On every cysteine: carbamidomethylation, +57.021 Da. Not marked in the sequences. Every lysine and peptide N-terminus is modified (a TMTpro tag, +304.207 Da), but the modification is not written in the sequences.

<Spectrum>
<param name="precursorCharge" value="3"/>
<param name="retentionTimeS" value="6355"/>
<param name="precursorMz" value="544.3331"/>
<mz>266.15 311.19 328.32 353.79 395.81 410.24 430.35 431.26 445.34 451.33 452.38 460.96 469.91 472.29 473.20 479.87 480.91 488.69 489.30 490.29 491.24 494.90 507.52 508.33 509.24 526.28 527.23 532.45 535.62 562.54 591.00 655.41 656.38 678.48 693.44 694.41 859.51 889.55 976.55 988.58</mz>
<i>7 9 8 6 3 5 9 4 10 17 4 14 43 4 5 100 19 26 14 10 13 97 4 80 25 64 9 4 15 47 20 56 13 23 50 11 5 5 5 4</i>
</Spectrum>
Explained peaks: 451.33: y1 +K, 508.33: y2 +G, 655.41: y3 +F, 328.32: y3^2+, 469.91: y6^2+ +PSV, 693.44: b4, 395.81: b5^2+ +P, 976.55: b7 +SV, 488.69: b7^2+, 562.54: b8^2+ +F, 491.24: y2-NH3, 460.96: y6-H2O^2+, 859.51: b6-H2O, 430.35: b6-H2O^2+, 479.87: b7-H2O^2+, 509.24: y2 M+1, 656.38: y3 M+1, 694.41: b4 M+1
Sequences that fit:
#1 FAAVPSVFGK, probability 99%
Molecular formula: C66[13C]14H125N13[15N]4O18
Mass error: +2.2 ppm
Matched intensity: 60%
Bond coverage: 5 of 9
Source protein: Teneurin transmembrane protein 1 (Tenm1, A0ABK0LR19)
Protein's organism: Rattus norvegicus
Neutral mass: 1629.977 Da
Order not fixed by the main ion series: F1-V4, S6-V7

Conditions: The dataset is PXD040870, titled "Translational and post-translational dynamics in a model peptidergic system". The sample was sourced from Rattus norvegicus. Experimental condition: strain: Sprague Dawley; material: supraoptic nucleus (neuronal cell bodies); group: treatments mixed within TMT plex: control and 48 h water deprivation; fraction: 13. For digestion, trypsin was used. Setup: Orbitrap Fusion Lumos, CID. Expect fragment mass errors of up to 0.5 m/z.